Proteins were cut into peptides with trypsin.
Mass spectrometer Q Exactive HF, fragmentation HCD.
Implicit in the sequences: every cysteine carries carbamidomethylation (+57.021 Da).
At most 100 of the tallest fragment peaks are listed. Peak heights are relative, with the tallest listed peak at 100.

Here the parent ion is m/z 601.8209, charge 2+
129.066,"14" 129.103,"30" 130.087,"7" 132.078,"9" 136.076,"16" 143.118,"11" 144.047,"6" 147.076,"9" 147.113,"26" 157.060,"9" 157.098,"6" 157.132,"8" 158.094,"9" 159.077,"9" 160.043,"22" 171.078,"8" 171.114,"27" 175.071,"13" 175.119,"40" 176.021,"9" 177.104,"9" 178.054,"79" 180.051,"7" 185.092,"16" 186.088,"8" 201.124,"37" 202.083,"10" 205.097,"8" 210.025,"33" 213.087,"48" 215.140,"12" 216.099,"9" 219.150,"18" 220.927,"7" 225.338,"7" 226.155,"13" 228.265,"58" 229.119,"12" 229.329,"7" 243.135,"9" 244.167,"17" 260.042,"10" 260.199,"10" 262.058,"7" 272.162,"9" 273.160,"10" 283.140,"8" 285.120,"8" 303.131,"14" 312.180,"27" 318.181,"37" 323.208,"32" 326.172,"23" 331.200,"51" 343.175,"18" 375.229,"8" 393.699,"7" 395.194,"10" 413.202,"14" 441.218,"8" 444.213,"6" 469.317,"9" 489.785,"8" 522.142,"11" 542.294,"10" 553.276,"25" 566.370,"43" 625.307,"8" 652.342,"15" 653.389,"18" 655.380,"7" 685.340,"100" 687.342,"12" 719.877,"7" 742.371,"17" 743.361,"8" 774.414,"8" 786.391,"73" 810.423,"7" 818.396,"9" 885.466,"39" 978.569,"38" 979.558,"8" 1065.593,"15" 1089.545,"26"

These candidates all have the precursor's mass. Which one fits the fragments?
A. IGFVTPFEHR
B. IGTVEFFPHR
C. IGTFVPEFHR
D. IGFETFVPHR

Choice A (IGFVTPFEHR). b and y ions matched: 11 for A, 5 for B, 7 for C and 7 for D.

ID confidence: near certain
Peak annotations:
143.118	a2
158.094	y1-17
171.114	b2
175.119	y1
312.180	y2
318.181	b3
343.175	y5(2+)
393.699	y6(2+)
441.218	y3
685.340	y5
786.391	y6
885.466	y7
1089.545	y9